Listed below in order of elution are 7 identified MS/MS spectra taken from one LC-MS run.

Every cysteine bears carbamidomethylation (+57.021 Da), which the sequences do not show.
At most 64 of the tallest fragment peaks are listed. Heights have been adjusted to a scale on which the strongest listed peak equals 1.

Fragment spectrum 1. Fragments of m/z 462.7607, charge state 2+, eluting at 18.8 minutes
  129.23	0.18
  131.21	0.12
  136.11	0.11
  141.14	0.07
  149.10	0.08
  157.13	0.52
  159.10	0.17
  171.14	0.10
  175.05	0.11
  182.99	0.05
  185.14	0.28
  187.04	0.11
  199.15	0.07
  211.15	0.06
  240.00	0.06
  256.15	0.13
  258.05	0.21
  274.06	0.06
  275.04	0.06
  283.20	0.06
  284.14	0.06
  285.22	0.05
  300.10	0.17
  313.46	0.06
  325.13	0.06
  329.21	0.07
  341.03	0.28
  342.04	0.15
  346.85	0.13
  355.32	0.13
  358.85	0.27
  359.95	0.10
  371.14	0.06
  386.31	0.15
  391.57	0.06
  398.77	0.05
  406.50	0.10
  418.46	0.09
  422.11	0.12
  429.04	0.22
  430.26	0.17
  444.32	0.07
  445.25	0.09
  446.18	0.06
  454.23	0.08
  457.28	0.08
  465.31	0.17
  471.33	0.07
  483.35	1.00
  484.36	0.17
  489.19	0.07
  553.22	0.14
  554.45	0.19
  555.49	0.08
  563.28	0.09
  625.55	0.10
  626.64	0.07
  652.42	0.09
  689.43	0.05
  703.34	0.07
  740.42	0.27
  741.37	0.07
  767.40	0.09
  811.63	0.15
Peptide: IADAAPPAAK
Certainty: 0.99
Share of listed intensity explained: 42%
Labelled peaks: 129.23 (y1-H2O), 157.13 (a2), 185.14 (b2), 283.20 (b3-NH3), 300.10 (b3), 386.31 (y4), 406.50 (y9++), 483.35 (y5), 484.36 (y5 iso1), 554.45 (y6), 555.49 (y6 iso1), 625.55 (y7), 689.43 (b8-H2O), 740.42 (y8), 741.37 (y8 iso1), 811.63 (y9)

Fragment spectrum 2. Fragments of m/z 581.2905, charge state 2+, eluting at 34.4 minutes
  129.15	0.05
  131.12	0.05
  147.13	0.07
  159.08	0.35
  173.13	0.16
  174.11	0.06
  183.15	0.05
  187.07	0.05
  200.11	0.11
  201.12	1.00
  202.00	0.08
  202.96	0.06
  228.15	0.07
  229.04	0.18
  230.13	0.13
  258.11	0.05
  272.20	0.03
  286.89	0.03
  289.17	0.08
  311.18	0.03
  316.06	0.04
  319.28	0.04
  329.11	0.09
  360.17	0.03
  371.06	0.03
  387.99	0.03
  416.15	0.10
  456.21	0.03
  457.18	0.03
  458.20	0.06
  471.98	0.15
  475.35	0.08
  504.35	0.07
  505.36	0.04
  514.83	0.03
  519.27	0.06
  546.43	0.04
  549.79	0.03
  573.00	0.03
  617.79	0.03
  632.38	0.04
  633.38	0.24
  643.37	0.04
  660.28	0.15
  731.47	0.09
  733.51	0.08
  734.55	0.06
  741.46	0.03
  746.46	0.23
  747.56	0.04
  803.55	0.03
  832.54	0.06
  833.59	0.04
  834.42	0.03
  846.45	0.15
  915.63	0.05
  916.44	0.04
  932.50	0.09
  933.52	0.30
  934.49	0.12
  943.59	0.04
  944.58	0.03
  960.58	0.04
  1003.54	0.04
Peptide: DLSDANANTLK
Certainty: 0.99
Share of listed intensity explained: 39%
Labelled peaks: 129.15 (y1-H2O), 147.13 (y1), 201.12 (a2), 229.04 (b2), 475.35 (y4), 546.43 (y5), 643.37 (y6-NH3), 660.28 (y6), 731.47 (y7), 846.45 (y8), 933.52 (y9), 934.49 (y9 iso1)

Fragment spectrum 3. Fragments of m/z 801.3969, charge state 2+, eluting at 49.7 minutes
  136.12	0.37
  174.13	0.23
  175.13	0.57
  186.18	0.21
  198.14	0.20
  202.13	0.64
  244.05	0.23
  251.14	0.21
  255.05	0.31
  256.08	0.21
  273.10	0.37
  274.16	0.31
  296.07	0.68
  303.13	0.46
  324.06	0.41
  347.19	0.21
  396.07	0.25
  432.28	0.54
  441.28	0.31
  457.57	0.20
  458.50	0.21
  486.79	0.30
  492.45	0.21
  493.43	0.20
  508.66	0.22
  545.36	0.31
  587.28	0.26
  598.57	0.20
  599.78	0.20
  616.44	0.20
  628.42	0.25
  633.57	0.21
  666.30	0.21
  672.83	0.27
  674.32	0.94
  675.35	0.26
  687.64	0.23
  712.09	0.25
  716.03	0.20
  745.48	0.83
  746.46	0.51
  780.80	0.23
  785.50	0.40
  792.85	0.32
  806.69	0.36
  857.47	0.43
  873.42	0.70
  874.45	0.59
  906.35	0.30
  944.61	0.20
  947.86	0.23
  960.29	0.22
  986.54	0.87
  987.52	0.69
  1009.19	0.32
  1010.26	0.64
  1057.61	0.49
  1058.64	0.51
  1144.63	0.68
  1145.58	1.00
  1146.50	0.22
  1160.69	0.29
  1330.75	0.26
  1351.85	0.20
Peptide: NSAGQSALQAELEGAR
Certainty: 0.99
Share of listed intensity explained: 44%
Labelled peaks: 174.13 (a2), 175.13 (y1), 202.13 (b2), 255.05 (b3-H2O), 273.10 (b3), 303.13 (y3), 432.28 (y4), 441.28 (b5-NH3), 545.36 (y5), 616.44 (b7), 674.32 (y6), 675.35 (y6 iso1), 745.48 (y7), 746.46 (y7 iso1), 857.47 (b9), 873.42 (y8), 986.54 (y9), 987.52 (y9 iso1), 1057.61 (y10), 1144.63 (y11)

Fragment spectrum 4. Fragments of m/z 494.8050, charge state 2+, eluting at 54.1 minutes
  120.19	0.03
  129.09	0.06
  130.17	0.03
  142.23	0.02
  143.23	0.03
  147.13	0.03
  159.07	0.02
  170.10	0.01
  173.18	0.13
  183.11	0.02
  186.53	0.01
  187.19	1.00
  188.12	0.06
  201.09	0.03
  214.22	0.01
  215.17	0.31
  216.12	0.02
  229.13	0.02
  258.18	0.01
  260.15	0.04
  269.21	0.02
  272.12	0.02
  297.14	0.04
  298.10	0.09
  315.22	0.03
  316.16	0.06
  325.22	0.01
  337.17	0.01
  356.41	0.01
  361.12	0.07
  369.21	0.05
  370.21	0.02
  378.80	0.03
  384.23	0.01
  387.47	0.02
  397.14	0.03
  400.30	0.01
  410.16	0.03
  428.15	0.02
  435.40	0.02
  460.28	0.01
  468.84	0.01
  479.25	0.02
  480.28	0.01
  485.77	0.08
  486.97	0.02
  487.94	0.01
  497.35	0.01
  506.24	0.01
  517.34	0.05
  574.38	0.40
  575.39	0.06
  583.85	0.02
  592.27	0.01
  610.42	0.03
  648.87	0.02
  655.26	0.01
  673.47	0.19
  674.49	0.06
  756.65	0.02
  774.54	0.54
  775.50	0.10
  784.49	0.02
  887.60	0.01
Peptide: TLTVGGVTLK
Certainty: 0.99
Share of listed intensity explained: 74%
Labelled peaks: 129.09 (y1-H2O), 147.13 (y1), 187.19 (a2), 215.17 (b2), 260.15 (y2), 298.10 (b3-H2O), 316.16 (b3), 361.12 (y3), 485.77 (parent-H2O++), 517.34 (y5), 574.38 (y6), 575.39 (y6 iso1), 610.42 (b7-H2O), 673.47 (y7), 674.49 (y7 iso1), 774.54 (y8), 775.50 (y8 iso1)

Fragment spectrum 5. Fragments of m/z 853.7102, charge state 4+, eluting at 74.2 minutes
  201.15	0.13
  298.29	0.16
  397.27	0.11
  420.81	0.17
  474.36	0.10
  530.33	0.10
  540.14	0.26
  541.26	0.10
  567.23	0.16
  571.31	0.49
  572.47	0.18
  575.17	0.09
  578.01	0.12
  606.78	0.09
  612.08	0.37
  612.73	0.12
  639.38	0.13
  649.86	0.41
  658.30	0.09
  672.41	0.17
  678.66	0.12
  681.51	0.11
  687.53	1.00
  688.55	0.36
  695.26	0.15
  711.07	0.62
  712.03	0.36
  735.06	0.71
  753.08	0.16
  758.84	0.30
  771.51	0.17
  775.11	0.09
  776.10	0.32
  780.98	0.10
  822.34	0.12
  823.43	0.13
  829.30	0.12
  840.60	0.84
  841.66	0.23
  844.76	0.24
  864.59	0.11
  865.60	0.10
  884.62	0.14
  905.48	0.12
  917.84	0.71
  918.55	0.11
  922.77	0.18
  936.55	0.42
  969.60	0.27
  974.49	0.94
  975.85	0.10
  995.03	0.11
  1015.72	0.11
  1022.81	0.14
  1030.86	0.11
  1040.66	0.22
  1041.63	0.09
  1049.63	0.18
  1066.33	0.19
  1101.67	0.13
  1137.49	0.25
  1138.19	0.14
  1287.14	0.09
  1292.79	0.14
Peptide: DTPARPPEPPKPAPVPDALLAAAVAEPATPPETK
Certainty: 0.90
Share of listed intensity explained: 58%
Labelled peaks: 420.81 (y8++), 474.36 (y4), 571.31 (y5), 572.47 (y5 iso1), 612.08 (b18+++), 649.86 (b19+++), 672.41 (y6), 687.53 (b20+++), 735.06 (b22+++), 758.84 (b23+++), 776.10 (b15++), 823.43 (y8-NH3), 840.60 (y8), 841.66 (y8 iso1), 864.59 (b8), 917.84 (b18++), 922.77 (y19-H2O++), 969.60 (y9), 974.49 (b19++), 1030.86 (b20++), 1040.66 (y10), 1066.33 (b21++ or y32+++), 1101.67 (b22++), 1137.49 (b23++), 1287.14 (b26++)

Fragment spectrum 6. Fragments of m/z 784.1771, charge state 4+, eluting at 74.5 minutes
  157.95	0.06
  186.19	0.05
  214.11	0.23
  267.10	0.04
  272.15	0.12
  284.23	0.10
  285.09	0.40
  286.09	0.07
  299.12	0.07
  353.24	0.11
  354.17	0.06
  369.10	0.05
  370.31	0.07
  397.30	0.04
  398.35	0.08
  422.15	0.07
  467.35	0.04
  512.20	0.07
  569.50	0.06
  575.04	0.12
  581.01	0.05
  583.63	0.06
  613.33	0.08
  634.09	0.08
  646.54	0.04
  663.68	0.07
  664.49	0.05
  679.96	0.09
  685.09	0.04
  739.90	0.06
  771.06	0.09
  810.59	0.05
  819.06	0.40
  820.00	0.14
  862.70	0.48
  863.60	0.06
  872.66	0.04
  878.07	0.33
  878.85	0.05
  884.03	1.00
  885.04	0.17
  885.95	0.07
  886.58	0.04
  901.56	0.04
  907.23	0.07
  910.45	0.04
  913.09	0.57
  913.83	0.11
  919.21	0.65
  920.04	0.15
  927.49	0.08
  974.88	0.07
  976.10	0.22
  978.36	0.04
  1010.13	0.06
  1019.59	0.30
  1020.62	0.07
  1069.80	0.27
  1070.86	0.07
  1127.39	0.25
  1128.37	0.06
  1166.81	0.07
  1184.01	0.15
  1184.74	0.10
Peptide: VNAISPGEIDTSILSPGTDKLVEQIPQRR
Certainty: 0.99
Share of listed intensity explained: 56%
Labelled peaks: 186.19 (a2), 214.11 (b2), 267.10 (b3-H2O), 285.09 (b3), 398.35 (b4), 467.35 (b5-H2O), 613.33 (y16+++), 634.09 (y10++), 679.96 (y18+++), 819.06 (y14++), 862.70 (y15++), 884.03 (y24+++), 913.09 (y25+++), 919.21 (y16++), 1069.80 (y19++), 1127.39 (y20++), 1184.01 (y21++), 1184.74 (b12)

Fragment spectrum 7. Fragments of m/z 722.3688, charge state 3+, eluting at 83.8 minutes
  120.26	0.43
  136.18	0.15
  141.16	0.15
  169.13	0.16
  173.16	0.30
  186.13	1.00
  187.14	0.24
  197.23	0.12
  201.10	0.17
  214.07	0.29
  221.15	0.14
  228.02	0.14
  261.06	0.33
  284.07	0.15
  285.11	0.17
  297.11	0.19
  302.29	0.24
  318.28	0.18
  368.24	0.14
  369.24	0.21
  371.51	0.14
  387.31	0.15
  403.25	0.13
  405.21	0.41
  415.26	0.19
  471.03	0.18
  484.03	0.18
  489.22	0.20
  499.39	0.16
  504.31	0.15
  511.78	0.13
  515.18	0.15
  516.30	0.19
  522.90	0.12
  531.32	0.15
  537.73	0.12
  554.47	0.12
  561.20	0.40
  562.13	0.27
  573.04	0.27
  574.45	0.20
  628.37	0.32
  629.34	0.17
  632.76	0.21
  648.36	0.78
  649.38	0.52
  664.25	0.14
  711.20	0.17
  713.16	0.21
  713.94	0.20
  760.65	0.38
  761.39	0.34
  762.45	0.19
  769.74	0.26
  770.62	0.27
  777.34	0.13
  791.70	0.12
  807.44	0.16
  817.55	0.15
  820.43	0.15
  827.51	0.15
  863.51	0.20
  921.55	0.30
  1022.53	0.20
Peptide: NVTAEIPLGTFTCISGVSGGGK
Certainty: 0.99
Share of listed intensity explained: 43%
Labelled peaks: 120.26 (Imm-F), 186.13 (a2 or y2-H2O), 214.07 (b2), 261.06 (y3), 297.11 (b3-H2O), 318.28 (y4), 405.21 (y5), 504.31 (y6), 511.78 (y11++), 515.18 (b5), 561.20 (y7), 628.37 (b6), 629.34 (b6 iso1), 648.36 (y8), 664.25 (y14++), 761.39 (y9), 762.45 (y9 iso1), 820.43 (b8-H2O), 921.55 (y10), 1022.53 (y11)

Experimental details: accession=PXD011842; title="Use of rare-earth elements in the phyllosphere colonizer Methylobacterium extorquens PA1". The sample was prepared from Methylorubrum extorquens PA1. The study examines how rare-earth elements such as La3+ regulate methanol dehydrogenases and other proteins in the phyllosphere bacterium Methylobacterium extorquens PA1. Proteomes of bacteria recovered from Arabidopsis thaliana leaves (in planta) were compared with those of bacteria grown on plates, and La3+-regulated proteins were identified in defined media. Sample conditions: strain: PA1; material: bacterial cells. The enzyme used for digestion was trypsin. Measured on Orbitrap Fusion (HCD). Expect fragment mass errors of up to 0.5 m/z.